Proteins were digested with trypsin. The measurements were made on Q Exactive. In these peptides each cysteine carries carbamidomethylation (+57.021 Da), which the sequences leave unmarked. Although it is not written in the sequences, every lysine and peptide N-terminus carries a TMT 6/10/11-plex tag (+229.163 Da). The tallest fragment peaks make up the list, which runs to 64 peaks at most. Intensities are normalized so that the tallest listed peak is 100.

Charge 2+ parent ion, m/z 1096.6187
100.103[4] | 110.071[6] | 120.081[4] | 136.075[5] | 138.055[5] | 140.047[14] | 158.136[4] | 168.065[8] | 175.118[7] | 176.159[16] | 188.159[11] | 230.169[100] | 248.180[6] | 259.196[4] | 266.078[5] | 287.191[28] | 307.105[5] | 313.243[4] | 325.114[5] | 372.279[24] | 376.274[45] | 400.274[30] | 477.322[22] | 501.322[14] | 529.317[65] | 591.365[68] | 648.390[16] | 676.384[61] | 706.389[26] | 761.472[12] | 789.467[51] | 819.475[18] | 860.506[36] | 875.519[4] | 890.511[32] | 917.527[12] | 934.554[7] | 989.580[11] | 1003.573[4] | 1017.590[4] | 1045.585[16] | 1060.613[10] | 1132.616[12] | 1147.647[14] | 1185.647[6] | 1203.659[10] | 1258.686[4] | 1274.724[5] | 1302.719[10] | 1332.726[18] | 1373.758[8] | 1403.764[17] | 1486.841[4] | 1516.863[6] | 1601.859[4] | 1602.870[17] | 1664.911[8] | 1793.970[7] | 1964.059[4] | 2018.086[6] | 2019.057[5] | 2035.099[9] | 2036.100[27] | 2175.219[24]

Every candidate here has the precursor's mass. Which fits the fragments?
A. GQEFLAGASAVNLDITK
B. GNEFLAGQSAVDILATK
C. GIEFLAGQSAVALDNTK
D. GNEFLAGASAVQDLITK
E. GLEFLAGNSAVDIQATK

The answer is GIEFLAGQSAVALDNTK, option C. Match counts for b and y ions: 3 for A, 3 for B, 25 for C, 3 for D and 12 for E.

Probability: 0.99
Peak assignments: 120.081 (imm(F)), 230.169 (whole tag), 259.196 (a1), 287.191 (b1), 372.279 (a2), 376.274 (y1), 400.274 (b2), 477.322 (y2), 501.322 (a3), 529.317 (b3), 591.365 (y3), 648.390 (a4), 676.384 (b4), 706.389 (y4), 761.472 (a5), 789.467 (b5), 819.475 (y5), 860.506 (b6), 890.511 (y6), 917.527 (b7), 989.580 (y7), 1017.590 (a8), 1045.585 (b8), 1060.613 (y8), 1132.616 (b9), 1147.647 (y9), 1185.647 (b10-H2O), 1203.659 (b10), 1258.686 (y10-NH3), 1274.724 (a11), 1302.719 (b11), 1332.726 (y11), 1373.758 (b12), 1403.764 (y12), 1486.841 (b13), 1601.859 (b14)